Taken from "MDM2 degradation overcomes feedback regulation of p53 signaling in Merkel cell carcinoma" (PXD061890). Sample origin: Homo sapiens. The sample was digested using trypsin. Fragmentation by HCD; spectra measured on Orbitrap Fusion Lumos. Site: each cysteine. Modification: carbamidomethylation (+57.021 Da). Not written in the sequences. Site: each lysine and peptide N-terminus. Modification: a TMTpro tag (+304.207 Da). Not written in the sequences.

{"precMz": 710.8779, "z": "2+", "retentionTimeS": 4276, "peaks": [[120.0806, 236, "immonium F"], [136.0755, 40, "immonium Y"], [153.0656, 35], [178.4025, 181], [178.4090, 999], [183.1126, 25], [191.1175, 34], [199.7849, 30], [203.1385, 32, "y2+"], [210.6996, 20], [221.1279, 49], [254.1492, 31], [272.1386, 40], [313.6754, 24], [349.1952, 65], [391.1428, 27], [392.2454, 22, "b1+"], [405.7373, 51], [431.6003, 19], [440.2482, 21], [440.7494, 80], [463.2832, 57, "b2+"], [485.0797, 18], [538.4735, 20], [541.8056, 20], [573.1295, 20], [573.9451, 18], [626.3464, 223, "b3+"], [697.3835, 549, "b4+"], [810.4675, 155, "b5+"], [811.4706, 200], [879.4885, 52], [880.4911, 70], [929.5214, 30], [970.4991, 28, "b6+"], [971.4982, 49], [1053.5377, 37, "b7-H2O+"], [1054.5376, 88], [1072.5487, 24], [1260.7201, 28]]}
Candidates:
#1 SAYALCTFAL (99%)
Modifications: only the fixed ones | Formula: C59[13C]7H102N12[15N]2O18S | Calculated mass: 1419.7393 Da | Precursor mass error: +1.4 ppm | Share of listed intensity explained: 37% | Bond coverage: 7 of 9 | Measured neutral mass: 1419.741 Da | Residues the ladder does not order: T7-F8, A9-L10